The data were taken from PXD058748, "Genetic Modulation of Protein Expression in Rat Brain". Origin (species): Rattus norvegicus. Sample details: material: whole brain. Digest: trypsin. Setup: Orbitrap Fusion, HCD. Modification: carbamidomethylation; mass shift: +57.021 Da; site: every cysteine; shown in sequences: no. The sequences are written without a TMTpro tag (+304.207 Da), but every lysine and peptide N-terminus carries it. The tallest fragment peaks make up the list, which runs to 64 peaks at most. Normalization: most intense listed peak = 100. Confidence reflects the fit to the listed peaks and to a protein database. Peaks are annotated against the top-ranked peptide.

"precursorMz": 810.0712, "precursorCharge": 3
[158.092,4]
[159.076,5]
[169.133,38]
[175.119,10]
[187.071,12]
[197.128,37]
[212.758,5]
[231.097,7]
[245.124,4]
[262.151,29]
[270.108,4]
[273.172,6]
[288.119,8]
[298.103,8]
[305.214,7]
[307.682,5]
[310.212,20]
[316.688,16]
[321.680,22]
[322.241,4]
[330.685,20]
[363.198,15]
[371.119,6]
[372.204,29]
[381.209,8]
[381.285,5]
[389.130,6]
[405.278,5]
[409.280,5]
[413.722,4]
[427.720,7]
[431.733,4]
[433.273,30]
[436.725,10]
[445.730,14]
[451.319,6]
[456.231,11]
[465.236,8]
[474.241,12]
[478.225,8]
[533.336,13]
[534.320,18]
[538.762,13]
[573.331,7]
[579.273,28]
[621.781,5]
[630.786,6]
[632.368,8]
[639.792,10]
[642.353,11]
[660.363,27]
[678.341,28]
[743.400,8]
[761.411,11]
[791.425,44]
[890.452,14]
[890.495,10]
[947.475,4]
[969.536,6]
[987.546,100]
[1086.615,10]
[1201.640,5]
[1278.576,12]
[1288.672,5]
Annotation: 158.09 (y(1)-NH3), 175.12 (y(1)), 245.12 (y(2)-NH3), 262.15 (y(2)), 270.11 (internal TEG-H2O), 288.12 (internal TEG), 305.21 (whole tag), 310.21 (internal PVL), 389.13 (internal GESD), 405.28 (a(1)), 409.28 (internal VPVL), 433.27 (b(1)), 478.23 (y(4)), 573.33 (b(3)-CH4SO), 579.27 (y(5)), 660.36 (b(4)-CH4SO), 678.34 (y(6)), 761.41 (b(5)-CH4SO), 791.43 (y(7)), 890.45 (b(6)-CH4SO), 890.50 (y(8)), 947.48 (b(7)-CH4SO), 969.54 (y(9)-H2O), 987.55 (y(9)), 1086.62 (y(10)), 1201.64 (y(11)), 1278.58 (b(10)-CH4SO), 1288.67 (y(12))
Shortlist:
#1 QM(+15.99)GSTEGESDVPVLVTSESR (high, 90%)
Modified residues: oxidation on M2; Elemental formula: C93[13C]7H167N25[15N]2O40S; Theoretical neutral mass: 2427.1760 Da; Intensity explained: 52%; Cleavages seen: 12 of 19; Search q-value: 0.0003; Stretches of unproven order: M2-E8, S17-E18